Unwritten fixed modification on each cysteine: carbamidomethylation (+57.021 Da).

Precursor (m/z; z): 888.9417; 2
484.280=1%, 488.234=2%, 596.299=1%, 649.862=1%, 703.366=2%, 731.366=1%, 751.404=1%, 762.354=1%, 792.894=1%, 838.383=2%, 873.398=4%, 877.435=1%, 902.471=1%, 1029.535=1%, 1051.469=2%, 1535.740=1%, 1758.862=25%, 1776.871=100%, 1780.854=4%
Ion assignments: 484.280 b4 | 488.234 y4 | 596.299 b5-NH3 | 873.398 b7-NH3 | 1535.740 y12 | 1776.871 precursor
Top candidate: QILEENYGQK(hib)DPEK (confidence 0.40)

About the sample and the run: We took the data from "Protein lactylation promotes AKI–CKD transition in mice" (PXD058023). Source species: Mus musculus. Conditions of this sample: material: kidney. Cleavage enzyme: trypsin. Spectrometer: timsTOF Pro. Peaks come from MaxQuant's processed lists, in which most multiply charged fragments are given as 1+.